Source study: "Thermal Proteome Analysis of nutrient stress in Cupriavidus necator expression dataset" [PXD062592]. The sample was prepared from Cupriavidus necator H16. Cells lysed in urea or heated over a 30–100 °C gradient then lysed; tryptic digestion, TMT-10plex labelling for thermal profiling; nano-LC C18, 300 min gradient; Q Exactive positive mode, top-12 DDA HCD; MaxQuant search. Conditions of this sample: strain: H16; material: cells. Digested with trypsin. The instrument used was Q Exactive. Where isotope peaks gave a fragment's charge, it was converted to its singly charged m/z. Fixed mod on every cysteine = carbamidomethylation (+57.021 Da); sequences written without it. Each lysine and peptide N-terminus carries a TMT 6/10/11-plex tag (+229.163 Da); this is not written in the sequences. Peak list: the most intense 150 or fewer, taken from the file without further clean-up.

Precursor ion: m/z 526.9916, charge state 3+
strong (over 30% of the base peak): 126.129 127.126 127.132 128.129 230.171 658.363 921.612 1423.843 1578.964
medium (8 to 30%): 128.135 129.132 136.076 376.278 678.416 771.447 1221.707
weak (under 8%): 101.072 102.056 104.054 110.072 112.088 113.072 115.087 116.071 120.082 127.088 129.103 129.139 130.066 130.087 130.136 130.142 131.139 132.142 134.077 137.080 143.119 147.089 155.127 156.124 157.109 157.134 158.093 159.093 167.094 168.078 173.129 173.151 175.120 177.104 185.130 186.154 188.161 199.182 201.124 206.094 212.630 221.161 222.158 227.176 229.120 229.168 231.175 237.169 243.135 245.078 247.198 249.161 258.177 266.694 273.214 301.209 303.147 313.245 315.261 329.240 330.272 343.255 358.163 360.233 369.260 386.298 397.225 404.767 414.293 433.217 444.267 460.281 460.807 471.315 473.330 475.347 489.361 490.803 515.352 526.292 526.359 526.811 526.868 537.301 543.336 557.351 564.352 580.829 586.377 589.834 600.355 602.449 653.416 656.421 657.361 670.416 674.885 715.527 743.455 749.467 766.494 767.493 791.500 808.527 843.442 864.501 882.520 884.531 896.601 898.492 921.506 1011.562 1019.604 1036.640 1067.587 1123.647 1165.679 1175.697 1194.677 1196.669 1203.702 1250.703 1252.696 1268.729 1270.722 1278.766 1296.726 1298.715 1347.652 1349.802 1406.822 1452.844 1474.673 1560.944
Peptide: AIEDLIYRK
Certainty: near certain, 99%
Chemical formula: C67[13C]8H125N15[15N]2O19
Theoretical neutral mass: 1577.9547 Da
Error: -1.1 ppm
Matched intensity: 70%
Bond coverage: 8 of 8
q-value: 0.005
Protein match: Acetate kinase (ackA, Q0K0Q9)
Species: Cupriavidus necator
Precursor neutral mass: 1577.953 Da
Ion assignments:
1578.964: precursor
126.129: tag reporter
127.126: tag reporter
127.132: tag reporter
230.171: tag ion
921.612: y5
658.363: b4
128.129: tag reporter
376.278: y1
678.416: y3-NH3
128.135: tag reporter
771.447: b5
129.132: tag reporter
136.076: immonium Y
301.209: b1
131.139: tag reporter
515.352: y2-NH3
1278.766: y8
1036.640: y6
414.293: b2
543.336: b3
273.214: a1
884.531: b6
791.500: y4-NH3
129.139: tag reporter
130.142: tag reporter
1165.679: y7
130.136: tag reporter
231.175: tag ion 13C
1203.702: b8
112.088: immonium R-NH3
358.163: internal IED
102.056: immonium E
386.298: a2
258.177: y2-NH3++
1019.604: y6-NH3
404.767: y4++
743.455: a5
266.694: y2++
1175.697: a8
808.527: y4
132.142: tag reporter 13C
137.080: immonium Y 13C